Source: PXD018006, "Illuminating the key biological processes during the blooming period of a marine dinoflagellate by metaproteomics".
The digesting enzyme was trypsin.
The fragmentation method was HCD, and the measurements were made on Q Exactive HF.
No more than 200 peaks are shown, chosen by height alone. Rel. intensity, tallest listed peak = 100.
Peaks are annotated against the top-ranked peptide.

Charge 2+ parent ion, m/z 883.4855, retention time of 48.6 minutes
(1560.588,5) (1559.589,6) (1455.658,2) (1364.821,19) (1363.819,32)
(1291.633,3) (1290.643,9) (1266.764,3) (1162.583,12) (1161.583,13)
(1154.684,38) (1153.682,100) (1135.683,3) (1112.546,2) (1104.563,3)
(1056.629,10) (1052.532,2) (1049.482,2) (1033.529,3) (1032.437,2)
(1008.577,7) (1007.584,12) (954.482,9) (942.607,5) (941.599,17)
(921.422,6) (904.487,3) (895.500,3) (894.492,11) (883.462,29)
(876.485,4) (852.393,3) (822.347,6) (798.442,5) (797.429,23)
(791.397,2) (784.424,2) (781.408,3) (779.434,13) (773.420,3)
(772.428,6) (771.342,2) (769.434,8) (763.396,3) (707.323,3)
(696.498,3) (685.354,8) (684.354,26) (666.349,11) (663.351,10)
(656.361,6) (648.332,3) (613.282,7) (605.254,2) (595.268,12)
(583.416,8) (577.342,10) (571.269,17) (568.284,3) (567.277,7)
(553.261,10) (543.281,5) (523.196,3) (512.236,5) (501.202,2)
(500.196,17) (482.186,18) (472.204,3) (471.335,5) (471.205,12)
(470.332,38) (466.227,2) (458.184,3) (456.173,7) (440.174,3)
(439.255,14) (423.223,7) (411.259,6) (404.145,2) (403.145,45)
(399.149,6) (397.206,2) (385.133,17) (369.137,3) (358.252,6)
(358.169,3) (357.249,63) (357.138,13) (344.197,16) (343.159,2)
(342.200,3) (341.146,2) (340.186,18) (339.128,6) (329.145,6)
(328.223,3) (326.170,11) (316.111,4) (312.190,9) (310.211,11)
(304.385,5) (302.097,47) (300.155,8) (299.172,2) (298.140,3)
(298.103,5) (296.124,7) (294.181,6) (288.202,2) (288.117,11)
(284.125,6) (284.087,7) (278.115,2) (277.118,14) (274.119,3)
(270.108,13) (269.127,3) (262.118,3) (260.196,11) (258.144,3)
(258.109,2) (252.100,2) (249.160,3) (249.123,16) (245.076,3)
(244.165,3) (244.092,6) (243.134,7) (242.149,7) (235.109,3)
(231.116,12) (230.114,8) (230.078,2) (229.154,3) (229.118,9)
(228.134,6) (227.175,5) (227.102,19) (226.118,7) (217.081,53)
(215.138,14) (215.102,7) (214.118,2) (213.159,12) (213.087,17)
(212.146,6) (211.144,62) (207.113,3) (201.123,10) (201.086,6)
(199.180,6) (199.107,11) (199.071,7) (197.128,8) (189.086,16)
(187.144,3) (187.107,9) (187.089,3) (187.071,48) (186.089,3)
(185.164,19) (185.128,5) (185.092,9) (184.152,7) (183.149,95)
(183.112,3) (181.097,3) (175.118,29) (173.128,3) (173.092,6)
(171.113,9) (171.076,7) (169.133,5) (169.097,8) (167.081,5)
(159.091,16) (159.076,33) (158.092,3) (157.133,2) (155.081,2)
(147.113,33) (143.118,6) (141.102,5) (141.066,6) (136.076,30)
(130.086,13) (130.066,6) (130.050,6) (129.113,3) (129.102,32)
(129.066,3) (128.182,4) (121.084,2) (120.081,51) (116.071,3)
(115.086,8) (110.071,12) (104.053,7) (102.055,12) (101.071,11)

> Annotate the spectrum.
y11 1153.682; y3 357.249; b2 187.071; b3 302.097; b4 403.145; y11 13C 1154.684; y4 470.332; y1 147.113; a2 159.076; y13 1363.819; y1-H2O 129.102; y13 13C 1364.821; b5-H2O 482.186; b5 500.196; int(PDGSTL) 571.269; b4-H2O 385.133; y9 941.599; int(PDG) 270.108; int(PDGS) 357.138; y1-NH3 130.086; b6-H2O 595.268; y2 260.196; int(ADT) 288.117; int(LPD) 326.170; int(TLI-H2O) 310.211; y11++ 577.342; y10 1056.629; int(TPL) 312.190; y5 583.416; b6 613.282; int(PLPDGS) 567.277; int(PLPD) 423.223; b3-H2O 284.087; y3 13C 358.252; int(TPL-H2O) 294.181; y4 13C 471.335; y9 13C 942.607; a5 472.204; y12 1266.764; int(PDGST) 458.184; int(TLI) 328.223; int(PLPDGS) 13C 568.284; y6 696.498; b5 13C 501.202; b4 13C 404.145

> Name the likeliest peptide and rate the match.
DADTPLPDGSTLILPLK
Confidence in the match: near certain, 99%
Other candidates: nothing close

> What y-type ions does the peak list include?
y1, y2, y3, y4, y5, y6, y9, y10, y11, y12 and y13.

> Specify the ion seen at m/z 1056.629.
That's y10 at m/z 1056.629, in other words the last 10 residues (DGSTLILPLK), charge 1+.